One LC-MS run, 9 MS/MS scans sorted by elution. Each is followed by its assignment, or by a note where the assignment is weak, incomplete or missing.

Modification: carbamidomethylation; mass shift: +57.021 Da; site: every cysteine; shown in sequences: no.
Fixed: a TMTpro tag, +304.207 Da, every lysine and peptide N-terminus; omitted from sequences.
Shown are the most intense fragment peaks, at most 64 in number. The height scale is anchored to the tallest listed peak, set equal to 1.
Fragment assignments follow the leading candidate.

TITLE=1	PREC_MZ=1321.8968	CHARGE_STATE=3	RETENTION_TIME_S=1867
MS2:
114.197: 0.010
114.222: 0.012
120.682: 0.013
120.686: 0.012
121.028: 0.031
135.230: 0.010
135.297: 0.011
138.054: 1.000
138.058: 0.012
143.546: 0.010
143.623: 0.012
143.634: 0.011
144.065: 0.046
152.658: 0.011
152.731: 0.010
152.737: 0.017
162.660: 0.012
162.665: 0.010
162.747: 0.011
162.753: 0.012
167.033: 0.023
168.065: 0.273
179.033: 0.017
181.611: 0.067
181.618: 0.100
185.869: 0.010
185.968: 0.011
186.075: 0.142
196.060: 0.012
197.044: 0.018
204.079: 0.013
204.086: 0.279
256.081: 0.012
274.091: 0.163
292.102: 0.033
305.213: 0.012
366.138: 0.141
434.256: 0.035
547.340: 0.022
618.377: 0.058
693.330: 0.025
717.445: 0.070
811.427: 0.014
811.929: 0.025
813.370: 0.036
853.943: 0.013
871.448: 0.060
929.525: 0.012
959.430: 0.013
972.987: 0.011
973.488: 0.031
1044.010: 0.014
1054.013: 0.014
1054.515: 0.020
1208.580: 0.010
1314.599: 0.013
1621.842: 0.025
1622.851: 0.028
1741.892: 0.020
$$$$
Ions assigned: 434.256 (b1 +E) | 547.340 (b2 +L) | 618.377 (b3 +A) | 717.445 (b4 +V) | 929.525 (b6 +PD) | 138.054 (HexNAc fragment) | 144.065 (HexNAc fragment) | 168.065 (HexNAc-2H2O) | 186.075 (HexNAc-H2O) | 204.086 (HexNAc) | 274.091 (NeuAc-H2O) | 292.102 (NeuAc) | 366.138 (HexHexNAc) | 871.448 (Y1^2+) | 972.987 (Y2^2+) | 1054.013 (Y3^2+) | 1741.892 (Y1) | 305.213 (whole tag) | 1054.515 (Y3^2+ iso1)
Candidate peptides: {"ELAVPDGYTNR with an N-glycan of about 2425 Da, composition not settled": "strong"}
Neutral mass: 3962.669 Da

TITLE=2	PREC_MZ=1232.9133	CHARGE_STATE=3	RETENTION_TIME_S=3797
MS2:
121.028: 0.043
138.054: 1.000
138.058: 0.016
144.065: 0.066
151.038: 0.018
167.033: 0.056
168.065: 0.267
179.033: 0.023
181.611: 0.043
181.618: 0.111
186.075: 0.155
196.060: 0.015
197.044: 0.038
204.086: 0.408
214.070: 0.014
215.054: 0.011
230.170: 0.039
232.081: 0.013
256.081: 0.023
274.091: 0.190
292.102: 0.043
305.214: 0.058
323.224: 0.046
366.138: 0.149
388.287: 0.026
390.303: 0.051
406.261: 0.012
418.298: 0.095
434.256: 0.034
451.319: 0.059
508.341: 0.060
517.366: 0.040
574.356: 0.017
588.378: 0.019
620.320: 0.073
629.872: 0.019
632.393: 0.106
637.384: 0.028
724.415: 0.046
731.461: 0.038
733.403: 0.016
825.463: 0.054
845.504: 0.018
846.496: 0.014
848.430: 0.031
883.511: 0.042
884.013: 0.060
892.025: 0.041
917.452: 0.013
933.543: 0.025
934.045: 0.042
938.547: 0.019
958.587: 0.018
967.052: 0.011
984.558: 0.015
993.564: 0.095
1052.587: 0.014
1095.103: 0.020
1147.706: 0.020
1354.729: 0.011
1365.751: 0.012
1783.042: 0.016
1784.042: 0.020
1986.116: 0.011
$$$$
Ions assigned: 451.319 (y1 +K) | 508.341 (y2 +G) | 637.384 (y3 +E) | 724.415 (y4 +S) | 825.463 (y5 +T) | 938.547 (y6 +L) | 1052.587 (y7 +N) | 1365.751 (y10 +VDV) | 418.298 (b1 +I) | 517.366 (b2 +V) | 632.393 (b3 +D) | 731.461 (b4 +V) | 845.504 (b5 +N) | 958.587 (b6 +L) | 390.303 (a1) | 138.054 (HexNAc fragment) | 144.065 (HexNAc fragment) | 168.065 (HexNAc-2H2O) | 186.075 (HexNAc-H2O) | 204.086 (HexNAc) | 274.091 (NeuAc-H2O) | 292.102 (NeuAc) | 366.138 (HexHexNAc) | 892.025 (Y0^2+) | 993.564 (Y1^2+) | 1095.103 (Y2^2+) | 1783.042 (Y0) | 1986.116 (Y1) | 305.214 (whole tag) | 1784.042 (Y0 iso1)
Candidate peptides: {"IVDVN(HexNAc4Hex5NeuAc1)LTSEGK": "strong"}
Error: +0.7 ppm
Protein's organism: Homo sapiens
Neutral mass: 3695.718 Da
Residues whose order the peaks leave open: none

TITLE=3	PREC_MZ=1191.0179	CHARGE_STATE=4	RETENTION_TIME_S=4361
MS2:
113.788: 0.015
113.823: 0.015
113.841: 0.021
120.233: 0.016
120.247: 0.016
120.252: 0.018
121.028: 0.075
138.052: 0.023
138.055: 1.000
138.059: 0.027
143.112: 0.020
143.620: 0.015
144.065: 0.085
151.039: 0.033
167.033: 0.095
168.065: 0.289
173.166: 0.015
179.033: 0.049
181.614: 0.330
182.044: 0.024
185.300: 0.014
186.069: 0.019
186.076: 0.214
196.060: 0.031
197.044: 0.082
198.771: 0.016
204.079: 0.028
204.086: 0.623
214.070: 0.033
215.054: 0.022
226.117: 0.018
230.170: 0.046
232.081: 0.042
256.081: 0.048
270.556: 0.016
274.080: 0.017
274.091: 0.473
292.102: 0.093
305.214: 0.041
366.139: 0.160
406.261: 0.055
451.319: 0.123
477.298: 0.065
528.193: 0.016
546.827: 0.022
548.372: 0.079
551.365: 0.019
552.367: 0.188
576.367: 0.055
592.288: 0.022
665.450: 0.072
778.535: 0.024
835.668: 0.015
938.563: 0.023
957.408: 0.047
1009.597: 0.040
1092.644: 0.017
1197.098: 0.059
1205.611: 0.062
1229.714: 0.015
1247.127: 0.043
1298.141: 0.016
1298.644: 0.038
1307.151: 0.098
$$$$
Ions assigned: 451.319 (y1 +K) | 552.367 (y2 +T) | 665.450 (y3 +I) | 778.535 (y4 +L) | 938.563 (y5 +C) | 1009.597 (y6 +A) | 406.261 (b1 +T) | 477.298 (b2 +A) | 576.367 (b3 +V) | 548.372 (a3) | 138.055 (HexNAc fragment) | 144.065 (HexNAc fragment) | 168.065 (HexNAc-2H2O) | 186.076 (HexNAc-H2O) | 204.086 (HexNAc) | 366.139 (HexHexNAc) | 528.193 (Hex2HexNAc) | 1205.611 (Y0^2+) | 1307.151 (Y1^2+) | 305.214 (whole tag)
Candidate peptides: {"TAVNCSSDFDACLITK with an N-glycan of about 2351 Da, composition not settled": "strong"}
Neutral mass: 4760.042 Da

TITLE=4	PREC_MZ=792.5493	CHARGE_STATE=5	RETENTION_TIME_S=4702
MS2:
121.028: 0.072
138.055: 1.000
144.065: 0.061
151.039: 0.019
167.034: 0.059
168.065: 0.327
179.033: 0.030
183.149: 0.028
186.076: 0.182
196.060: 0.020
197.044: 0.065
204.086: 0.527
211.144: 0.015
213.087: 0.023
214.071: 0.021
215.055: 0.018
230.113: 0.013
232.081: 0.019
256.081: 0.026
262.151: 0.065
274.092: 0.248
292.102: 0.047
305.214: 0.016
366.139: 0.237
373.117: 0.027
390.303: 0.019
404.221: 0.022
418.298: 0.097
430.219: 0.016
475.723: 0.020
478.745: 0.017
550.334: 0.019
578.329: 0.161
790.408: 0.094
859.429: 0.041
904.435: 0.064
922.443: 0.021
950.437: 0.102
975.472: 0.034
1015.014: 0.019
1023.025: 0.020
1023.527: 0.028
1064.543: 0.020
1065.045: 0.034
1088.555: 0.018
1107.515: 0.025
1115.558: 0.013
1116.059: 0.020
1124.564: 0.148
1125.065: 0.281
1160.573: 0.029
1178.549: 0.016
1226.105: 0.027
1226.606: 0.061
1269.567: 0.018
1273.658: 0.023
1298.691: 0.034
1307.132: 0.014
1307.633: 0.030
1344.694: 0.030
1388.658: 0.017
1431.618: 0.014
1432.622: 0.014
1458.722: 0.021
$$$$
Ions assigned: 262.151 (y2 +SR) | 418.298 (b1 +L) | 578.329 (b2 +C) | 790.408 (b4 +PD) | 950.437 (b5 +C) | 1160.573 (b7 +PL) | 1273.658 (b8 +L) | 1344.694 (b9 +A) | 390.303 (a1) | 550.334 (a2) | 922.443 (a5) | 138.055 (HexNAc fragment) | 144.065 (HexNAc fragment) | 168.065 (HexNAc-2H2O) | 186.076 (HexNAc-H2O) | 204.086 (HexNAc) | 274.092 (NeuAc-H2O) | 292.102 (NeuAc) | 366.139 (HexHexNAc) | 1023.025 (Y0^2+) | 1124.564 (Y1^2+) | 1226.105 (Y2^2+) | 1307.132 (Y3^2+) | 183.149 (int. PL-CO) | 211.144 (int. PL) | 213.087 (int. PD) | 373.117 (int. CPD) | 305.214 (whole tag) | 1023.527 (Y0^2+ iso1) | 1125.065 (Y1^2+ iso1) | 1226.606 (Y2^2+ iso1) | 1307.633 (Y3^2+ iso1)
Candidate peptides: {"LCPDCPLLAPLN(HexNAc4Hex5NeuAc1)DSR": "strong"}
Error: -1.9 ppm
Protein's organism: Bos taurus
Neutral mass: 3957.710 Da
Residues whose order the peaks leave open: P3-D4, P6-L7, P10-D13, S14-R15

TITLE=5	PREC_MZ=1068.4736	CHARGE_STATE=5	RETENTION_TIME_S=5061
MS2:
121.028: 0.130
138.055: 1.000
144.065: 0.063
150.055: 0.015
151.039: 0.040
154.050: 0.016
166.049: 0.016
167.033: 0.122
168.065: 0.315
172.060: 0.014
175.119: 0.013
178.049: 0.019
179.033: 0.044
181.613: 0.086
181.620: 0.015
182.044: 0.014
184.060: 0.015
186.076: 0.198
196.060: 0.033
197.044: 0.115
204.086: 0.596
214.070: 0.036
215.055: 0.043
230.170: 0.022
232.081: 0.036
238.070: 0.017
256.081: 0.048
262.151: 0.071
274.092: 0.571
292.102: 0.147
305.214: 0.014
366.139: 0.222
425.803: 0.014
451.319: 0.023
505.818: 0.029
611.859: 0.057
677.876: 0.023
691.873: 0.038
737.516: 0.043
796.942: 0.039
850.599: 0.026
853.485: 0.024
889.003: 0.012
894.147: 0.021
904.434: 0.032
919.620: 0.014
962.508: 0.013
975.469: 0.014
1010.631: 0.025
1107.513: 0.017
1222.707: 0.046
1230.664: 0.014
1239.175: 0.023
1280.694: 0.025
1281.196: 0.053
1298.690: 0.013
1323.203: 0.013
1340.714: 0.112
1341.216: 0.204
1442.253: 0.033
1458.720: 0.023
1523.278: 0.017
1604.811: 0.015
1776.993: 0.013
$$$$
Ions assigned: 175.119 (y1 +R) | 262.151 (y2 +S) | 737.516 (b1 +K) | 850.599 (b2 +L) | 425.803 (b2^2+) | 1010.631 (b3 +C) | 505.818 (b3^2+) | 1222.707 (b5 +PD) | 611.859 (b5^2+) | 691.873 (b6^2+ +C) | 796.942 (b8^2+ +PL) | 853.485 (b9^2+ +L) | 1776.993 (b10 +A) | 889.003 (b10^2+) | 138.055 (HexNAc fragment) | 144.065 (HexNAc fragment) | 168.065 (HexNAc-2H2O) | 186.076 (HexNAc-H2O) | 204.086 (HexNAc) | 274.092 (NeuAc-H2O) | 292.102 (NeuAc) | 366.139 (HexHexNAc) | 894.147 (Y1^3+) | 1239.175 (Y0^2+) | 1340.714 (Y1^2+) | 1442.253 (Y2^2+) | 1523.278 (Y3^2+) | 305.214 (whole tag) | 1341.216 (Y1^2+ iso1)
Candidate peptides: {"KLCPDCPLLAPLN(HexNAc5Hex6NeuAc3)DSR": "strong"}
Error: -2.1 ppm
Protein's organism: Bos taurus
Neutral mass: 5337.332 Da
Residues whose order the peaks leave open: P4-D5, P7-L8, P11-D14

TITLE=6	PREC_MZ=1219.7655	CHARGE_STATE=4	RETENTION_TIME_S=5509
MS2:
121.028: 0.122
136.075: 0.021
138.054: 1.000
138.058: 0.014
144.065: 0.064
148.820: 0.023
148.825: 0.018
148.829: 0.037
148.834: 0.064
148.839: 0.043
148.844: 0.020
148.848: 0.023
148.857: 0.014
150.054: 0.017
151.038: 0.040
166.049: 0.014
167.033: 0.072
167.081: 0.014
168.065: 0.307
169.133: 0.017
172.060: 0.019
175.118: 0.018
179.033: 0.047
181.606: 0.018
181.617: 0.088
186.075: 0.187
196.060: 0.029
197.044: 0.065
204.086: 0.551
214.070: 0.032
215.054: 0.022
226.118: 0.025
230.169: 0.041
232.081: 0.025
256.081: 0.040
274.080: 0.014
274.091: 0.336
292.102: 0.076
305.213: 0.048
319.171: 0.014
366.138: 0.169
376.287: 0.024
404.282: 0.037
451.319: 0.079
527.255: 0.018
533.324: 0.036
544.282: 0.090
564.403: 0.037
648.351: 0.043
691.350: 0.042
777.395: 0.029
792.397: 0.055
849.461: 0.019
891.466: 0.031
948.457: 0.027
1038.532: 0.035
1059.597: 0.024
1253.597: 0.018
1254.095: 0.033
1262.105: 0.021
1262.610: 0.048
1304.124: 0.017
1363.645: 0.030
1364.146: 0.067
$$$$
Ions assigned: 175.118 (y1 +R) | 319.171 (y3 +GS) | 544.282 (y5 +PQ) | 691.350 (y6 +F) | 792.397 (y7 +T) | 891.466 (y8 +V) | 1038.532 (y9 +F) | 404.282 (b1 +V) | 533.324 (b2 +E) | 648.351 (b3 +D) | 777.395 (b4 +E) | 948.457 (b6 +GN) | 527.255 (y5-NH3) | 376.287 (a1) | 138.054 (HexNAc fragment) | 144.065 (HexNAc fragment) | 168.065 (HexNAc-2H2O) | 186.075 (HexNAc-H2O) | 204.086 (HexNAc) | 366.138 (HexHexNAc) | 1262.105 (Y0^2+) | 1363.645 (Y1^2+) | 226.118 (int. PQ) | 136.075 (Y immonium) | 305.213 (whole tag) | 1262.610 (Y0^2+ iso1) | 1364.146 (Y1^2+ iso1)
Candidate peptides: {"VEDEGNYTCLFVTFPQGSR with an N-glycan of about 2353 Da, composition not settled": "strong"}
Neutral mass: 4875.033 Da

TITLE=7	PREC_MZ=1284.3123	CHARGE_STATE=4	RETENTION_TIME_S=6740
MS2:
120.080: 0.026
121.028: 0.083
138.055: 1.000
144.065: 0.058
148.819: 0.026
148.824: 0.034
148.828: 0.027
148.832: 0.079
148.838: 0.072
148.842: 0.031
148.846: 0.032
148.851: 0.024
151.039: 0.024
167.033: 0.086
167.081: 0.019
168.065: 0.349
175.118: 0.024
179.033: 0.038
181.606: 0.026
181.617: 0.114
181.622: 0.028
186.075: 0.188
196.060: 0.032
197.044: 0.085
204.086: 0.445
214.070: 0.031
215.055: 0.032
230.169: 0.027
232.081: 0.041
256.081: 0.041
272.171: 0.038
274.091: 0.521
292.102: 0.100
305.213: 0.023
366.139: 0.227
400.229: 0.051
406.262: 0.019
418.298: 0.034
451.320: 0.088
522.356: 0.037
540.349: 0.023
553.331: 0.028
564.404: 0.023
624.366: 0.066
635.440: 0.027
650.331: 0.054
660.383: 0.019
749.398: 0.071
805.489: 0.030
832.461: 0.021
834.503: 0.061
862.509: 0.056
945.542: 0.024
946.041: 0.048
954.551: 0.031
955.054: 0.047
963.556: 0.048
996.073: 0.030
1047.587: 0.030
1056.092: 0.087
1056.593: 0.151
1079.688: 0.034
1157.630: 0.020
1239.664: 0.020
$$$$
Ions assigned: 451.320 (y1 +K) | 522.356 (y2 +A) | 805.489 (y4 +PW) | 862.509 (y5 +G) | 963.556 (y6 +T) | 418.298 (b1 +L) | 832.461 (b5) | 945.542 (b6 +I) | 138.055 (HexNAc fragment) | 144.065 (HexNAc fragment) | 168.065 (HexNAc-2H2O) | 186.075 (HexNAc-H2O) | 204.086 (HexNAc) | 274.091 (NeuAc-H2O) | 292.102 (NeuAc) | 366.139 (HexHexNAc) | 954.551 (Y0^2+) | 1056.092 (Y1^2+) | 1157.630 (Y2^2+) | 305.213 (whole tag) | 955.054 (Y0^2+ iso1) | 1056.593 (Y1^2+ iso1)
Candidate peptides: {"LGGWN(HexNAc6Hex7NeuAc3)ITGPWAK": "strong"}
Error: -0.7 ppm
Protein's organism: Homo sapiens
Neutral mass: 5133.220 Da
Residues whose order the peaks leave open: G2-N5, P9-W10

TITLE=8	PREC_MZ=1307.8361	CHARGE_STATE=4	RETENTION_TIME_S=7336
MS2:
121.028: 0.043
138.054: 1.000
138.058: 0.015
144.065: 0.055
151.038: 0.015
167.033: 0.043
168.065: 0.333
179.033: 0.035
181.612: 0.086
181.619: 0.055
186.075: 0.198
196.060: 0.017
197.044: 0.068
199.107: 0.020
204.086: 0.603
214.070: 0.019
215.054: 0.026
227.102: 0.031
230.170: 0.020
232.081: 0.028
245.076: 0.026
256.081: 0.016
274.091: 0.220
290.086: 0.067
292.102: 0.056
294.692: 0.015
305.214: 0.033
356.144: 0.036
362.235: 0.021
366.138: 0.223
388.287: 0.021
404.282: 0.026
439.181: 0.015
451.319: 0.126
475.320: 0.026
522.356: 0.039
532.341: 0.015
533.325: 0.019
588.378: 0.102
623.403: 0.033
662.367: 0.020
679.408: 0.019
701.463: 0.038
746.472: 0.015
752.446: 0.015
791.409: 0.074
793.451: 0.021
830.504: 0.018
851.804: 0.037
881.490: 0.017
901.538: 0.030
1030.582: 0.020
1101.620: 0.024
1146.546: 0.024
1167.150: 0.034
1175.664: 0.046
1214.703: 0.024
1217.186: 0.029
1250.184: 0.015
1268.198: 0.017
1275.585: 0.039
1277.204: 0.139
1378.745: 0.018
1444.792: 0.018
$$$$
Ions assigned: 451.319 (y1 +K) | 588.378 (y2 +H) | 294.692 (y2^2+) | 701.463 (y3 +I) | 830.504 (y4 +E) | 901.538 (y5 +A) | 1030.582 (y6 +E) | 1101.620 (y7 +A) | 1214.703 (y8 +L) | 1444.792 (y10 +TE) | 362.235 (b1 +G) | 475.320 (b2 +L) | 532.341 (b3 +G) | 679.408 (b4 +F) | 793.451 (b5 +N) | 138.054 (HexNAc fragment) | 144.065 (HexNAc fragment) | 168.065 (HexNAc-2H2O) | 186.075 (HexNAc-H2O) | 204.086 (HexNAc) | 274.091 (NeuAc-H2O) | 292.102 (NeuAc) | 366.138 (HexHexNAc) | 851.804 (Y1^3+) | 1175.664 (Y0^2+) | 1277.204 (Y1^2+) | 1378.745 (Y2^2+) | 305.214 (whole tag)
Candidate peptides: {"GLGFNLTELAEAEIHK with an N-glycan of about 2878 Da, composition not settled": "strong"}
Neutral mass: 5227.315 Da

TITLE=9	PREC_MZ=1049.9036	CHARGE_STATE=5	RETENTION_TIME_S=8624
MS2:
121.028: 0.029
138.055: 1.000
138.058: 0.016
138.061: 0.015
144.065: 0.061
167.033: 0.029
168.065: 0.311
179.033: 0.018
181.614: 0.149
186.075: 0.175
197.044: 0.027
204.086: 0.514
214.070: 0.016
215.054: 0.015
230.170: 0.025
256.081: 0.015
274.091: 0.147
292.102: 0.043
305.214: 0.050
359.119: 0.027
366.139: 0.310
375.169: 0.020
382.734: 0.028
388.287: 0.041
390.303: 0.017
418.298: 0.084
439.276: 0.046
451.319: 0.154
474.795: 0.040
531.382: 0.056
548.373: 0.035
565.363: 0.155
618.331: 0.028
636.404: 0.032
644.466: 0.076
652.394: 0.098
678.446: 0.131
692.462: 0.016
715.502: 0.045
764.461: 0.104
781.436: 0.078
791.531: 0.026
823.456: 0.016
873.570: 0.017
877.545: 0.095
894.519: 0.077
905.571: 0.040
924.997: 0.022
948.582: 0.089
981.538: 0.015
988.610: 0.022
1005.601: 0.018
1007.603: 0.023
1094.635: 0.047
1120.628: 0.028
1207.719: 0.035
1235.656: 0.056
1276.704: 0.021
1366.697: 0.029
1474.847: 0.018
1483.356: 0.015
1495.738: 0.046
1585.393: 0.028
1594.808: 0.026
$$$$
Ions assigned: no ion series assigned
Candidate peptides: unassigned
Neutral mass: 5244.482 Da

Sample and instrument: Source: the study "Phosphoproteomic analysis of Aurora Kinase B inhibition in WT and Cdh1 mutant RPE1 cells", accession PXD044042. The sample was taken from Homo sapiens. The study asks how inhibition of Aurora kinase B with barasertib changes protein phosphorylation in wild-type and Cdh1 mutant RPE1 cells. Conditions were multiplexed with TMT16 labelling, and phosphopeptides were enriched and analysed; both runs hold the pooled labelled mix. Sample details: strain: RPE1; material: cells; tmt mix: wild type and Cdh1 mutant, barasertib and untreated. Enzyme: trypsin. Run on Orbitrap Eclipse, fragmented with HCD.